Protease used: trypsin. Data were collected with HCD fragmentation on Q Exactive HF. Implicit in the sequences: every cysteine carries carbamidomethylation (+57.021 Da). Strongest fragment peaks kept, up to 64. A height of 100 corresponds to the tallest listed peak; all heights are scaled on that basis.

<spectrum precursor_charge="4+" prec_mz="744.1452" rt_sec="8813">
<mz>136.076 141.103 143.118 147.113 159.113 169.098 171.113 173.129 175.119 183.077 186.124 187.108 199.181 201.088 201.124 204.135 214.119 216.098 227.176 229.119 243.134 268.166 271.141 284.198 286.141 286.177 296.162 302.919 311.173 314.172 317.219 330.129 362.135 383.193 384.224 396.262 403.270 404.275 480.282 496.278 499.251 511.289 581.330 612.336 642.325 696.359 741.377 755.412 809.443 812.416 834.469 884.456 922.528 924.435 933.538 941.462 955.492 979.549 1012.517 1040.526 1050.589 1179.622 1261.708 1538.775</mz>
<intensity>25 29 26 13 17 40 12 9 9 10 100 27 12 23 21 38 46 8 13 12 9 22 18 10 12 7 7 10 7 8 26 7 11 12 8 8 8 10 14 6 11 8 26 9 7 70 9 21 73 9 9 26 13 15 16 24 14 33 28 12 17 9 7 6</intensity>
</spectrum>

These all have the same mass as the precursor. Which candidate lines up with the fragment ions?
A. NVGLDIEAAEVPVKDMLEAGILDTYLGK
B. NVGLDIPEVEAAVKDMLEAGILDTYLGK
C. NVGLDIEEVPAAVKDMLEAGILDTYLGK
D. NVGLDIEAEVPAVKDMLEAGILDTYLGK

(D)

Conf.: almost certain
Peak assignments: 186.124 [a2] | 809.443 [y7] | 696.359 [y6] | 214.119 [b2] | 169.098 [int PA] | 204.135 [y2] | 979.549 [y9] | 141.103 [int PA-CO] | 187.108 [y2-NH3] | 143.118 [int GL-CO] | 581.330 [y5] | 317.219 [y3] | 136.076 [immonium Y] | 941.462 [b9] | 201.088 [int EA] | 268.166 [int VPA] | 201.124 [int LD-CO] | 271.141 [b3] | 159.113 [y3++] | 1050.589 [y10] | 924.435 [b9-NH3] | 480.282 [y4] | 922.528 [y8] | 227.176 [int IL] | 147.113 [y1] | 1040.526 [b10] | 286.141 [int GLD] | 199.181 [int IL-CO] | 171.113 [int GL] | 229.119 [int LD] | 499.251 [b5] | 284.198 [int GIL] | 183.077 [int EA-H2O] | 1179.622 [y11] | 741.377 [b7] | 812.416 [b8] | 243.134 [int IE] | 612.336 [b6] | 314.172 [int IEA] | 396.262 [int PAVK] | 511.289 [int PAVKD] | 384.224 [b4] | 296.162 [int IEA-H2O] | 642.325 [int PAVKDM] | 330.129 [int EAE] | 1538.775 [y14]